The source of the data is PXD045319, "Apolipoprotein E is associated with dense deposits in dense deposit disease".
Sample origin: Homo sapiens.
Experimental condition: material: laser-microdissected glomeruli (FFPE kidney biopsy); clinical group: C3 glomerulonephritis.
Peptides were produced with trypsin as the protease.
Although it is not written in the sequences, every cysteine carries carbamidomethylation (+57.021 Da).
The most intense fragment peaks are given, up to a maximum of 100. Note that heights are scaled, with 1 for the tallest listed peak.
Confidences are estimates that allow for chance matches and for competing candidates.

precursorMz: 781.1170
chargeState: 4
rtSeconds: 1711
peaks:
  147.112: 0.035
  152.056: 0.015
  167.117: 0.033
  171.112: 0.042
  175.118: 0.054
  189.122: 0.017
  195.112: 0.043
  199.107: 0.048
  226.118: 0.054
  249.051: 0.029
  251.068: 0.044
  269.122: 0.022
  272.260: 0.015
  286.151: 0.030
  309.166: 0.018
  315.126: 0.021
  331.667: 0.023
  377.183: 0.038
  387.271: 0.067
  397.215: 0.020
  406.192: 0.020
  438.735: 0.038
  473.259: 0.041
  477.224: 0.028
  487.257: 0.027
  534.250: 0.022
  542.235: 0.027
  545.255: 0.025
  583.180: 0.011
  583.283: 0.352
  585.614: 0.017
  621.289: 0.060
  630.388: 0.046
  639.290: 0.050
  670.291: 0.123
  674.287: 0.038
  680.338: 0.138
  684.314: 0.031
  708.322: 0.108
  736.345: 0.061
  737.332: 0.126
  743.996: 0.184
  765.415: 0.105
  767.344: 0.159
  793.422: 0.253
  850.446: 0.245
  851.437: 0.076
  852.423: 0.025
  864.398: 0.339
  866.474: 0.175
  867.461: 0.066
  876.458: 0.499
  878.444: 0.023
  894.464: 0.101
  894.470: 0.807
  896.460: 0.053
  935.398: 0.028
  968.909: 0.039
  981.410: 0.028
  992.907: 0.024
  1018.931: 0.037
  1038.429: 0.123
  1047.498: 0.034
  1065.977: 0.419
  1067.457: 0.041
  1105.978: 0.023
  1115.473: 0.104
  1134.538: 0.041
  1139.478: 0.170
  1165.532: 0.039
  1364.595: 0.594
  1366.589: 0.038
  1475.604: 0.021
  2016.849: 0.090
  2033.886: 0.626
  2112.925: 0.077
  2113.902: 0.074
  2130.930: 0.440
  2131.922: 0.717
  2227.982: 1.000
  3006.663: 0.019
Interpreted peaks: 147.112 is y1 +K, 406.192 is y4 +SGD, 477.224 is y5 +A, 534.250 is y6 +G, 621.289 is y7 +S, 708.322 is y8 +S, 981.410 is y11 +SGE, 1038.429 is y12 +G, 1139.478 is y13 +T, 1364.595 is y15 +PQ, 968.909 is y20^2+, 2033.886 is y21 +P, 2130.930 is y22 +P, 1065.977 is y22^2+, 2227.982 is y23 +P, 286.151 is b2 +ER, 583.283 is b5 +PAE, 680.338 is b6 +P, 793.422 is b7 +L, 397.215 is b7^2+, 894.470 is b8 +T, 674.287 is y15-NH3^2+, 1475.604 is y16-NH3, 2016.849 is y21-NH3, 2112.925 is y22-H2O, 2113.902 is y22-NH3, 1105.978 is y23-NH3^2+, 269.122 is b2-NH3, 331.667 is b6-H2O^2+, 876.458 is b8-H2O, 438.735 is b8-H2O^2+, 487.257 is b9-H2O^2+, 1134.538 is b22-NH3^2+, 866.474 is a8, 167.117 is int. PP-CO, 171.112 is int. TP-CO, 195.112 is int. PP, 199.107 is int. TP, 226.118 is int. QP, 542.235 is int. PSYGH, 639.290 is int. PPSYGH, 670.291 is int. PSYGHQ, 2131.922 is y22 isotope
First choice: ERPAEPLTPPPSYGHQPQTGSGESSGASGDK (0.99)
Mods: none
Theoretical neutral mass: 3120.4384 Da
Matched intensity: 76%
Bond coverage: 18 of 30
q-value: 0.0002
Protein: Transforming growth factor beta-1-induced transcript 1 protein (TGFB1I1, O43294)
Position in protein: 26-56
Observed mass: 3120.439 Da
Residues whose order the peaks leave open: E1-R2, P3-E5, S12-Q16, P17-Q18, S21-E23, S28-D30